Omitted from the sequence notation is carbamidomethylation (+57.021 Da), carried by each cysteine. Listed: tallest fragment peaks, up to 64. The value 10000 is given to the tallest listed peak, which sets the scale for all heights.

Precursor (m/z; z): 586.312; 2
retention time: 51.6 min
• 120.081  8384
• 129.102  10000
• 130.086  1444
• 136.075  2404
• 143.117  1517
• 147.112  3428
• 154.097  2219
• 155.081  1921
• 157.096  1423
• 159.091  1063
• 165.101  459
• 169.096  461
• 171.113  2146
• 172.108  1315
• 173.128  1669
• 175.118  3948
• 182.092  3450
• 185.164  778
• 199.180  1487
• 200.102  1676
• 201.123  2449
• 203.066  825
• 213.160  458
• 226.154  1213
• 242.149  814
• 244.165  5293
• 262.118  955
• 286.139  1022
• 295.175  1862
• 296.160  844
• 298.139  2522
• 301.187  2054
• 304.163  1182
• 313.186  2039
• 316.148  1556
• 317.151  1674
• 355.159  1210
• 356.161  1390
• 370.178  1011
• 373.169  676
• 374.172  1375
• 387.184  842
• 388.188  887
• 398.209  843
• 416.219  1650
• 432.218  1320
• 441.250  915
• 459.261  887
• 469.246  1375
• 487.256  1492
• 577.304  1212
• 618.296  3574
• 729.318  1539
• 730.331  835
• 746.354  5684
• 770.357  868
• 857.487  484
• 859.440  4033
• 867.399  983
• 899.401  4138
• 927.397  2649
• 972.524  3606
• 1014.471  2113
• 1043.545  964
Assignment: QALIQWQER 99%
Mods: none; Theoretical neutral mass: 1170.6146 Da; Backbone bonds with an ion: 7 of 8; Precursor neutral mass: 1170.609 Da; Order taken from the database: Q1-A2
Fragment ions: {"y5": 746.354, "y6": 859.440, "y1": 175.118, "y7": 972.524, "y4": 618.296, "b2-H2O": 182.092, "b3": 313.186, "b3-H2O": 295.175, "b2": 200.102, "y3": 432.218, "a2": 172.108, "precursor-H2O²⁺": 577.304, "y2": 304.163, "immonium W": 159.091, "b3-NH3": 296.160}

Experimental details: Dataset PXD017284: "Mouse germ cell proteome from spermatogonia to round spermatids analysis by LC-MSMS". In terms of species, the sample is from Mus musculus. Experimental condition: material: male germ cells; fraction: fraction 3. Protease: trypsin. MS/MS on Q Exactive HF, fragmentation by HCD.